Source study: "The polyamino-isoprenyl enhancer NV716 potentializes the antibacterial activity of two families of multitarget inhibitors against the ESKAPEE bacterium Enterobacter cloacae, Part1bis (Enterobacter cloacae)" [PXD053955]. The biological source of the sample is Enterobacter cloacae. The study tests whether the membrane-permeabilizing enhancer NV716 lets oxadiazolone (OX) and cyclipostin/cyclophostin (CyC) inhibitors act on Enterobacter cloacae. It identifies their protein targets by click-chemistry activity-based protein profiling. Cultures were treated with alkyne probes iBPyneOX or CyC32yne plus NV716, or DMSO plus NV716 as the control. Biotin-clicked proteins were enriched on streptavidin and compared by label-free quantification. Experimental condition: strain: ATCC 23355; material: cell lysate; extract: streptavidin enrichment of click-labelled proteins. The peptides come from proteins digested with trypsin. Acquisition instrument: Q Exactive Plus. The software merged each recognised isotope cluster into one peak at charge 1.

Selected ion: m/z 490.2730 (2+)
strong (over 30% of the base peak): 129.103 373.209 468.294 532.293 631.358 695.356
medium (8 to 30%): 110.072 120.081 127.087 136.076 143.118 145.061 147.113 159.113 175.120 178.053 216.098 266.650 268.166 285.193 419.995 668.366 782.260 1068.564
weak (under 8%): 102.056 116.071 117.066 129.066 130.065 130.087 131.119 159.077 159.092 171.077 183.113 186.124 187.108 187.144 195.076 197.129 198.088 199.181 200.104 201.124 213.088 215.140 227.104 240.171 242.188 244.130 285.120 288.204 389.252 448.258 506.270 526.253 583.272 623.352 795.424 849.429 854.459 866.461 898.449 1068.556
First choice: LK[Carbamyl]YPLM[Oxidation]R
Match confidence: 90%
Formula: C44H74N12O11S; Monoisotopic mass: 978.5321 Da; Matched intensity: 46%; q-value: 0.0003; Neutral mass: 978.531 Da; Order not shown by the fragments: P4-M6
Identified fragments: 136.076 (Y immonium), 175.120 (y(1)), 266.650 (y(4)^2+), 268.166 (b(2)-NH3), 285.193 (b(2)), 448.258 (b(3)), 468.294 (y(4)-CH4SO), 532.293 (y(4)), 631.358 (y(5)-CH4SO), 695.356 (y(5)), 849.429 (y(6)-NH3), 866.461 (y(6))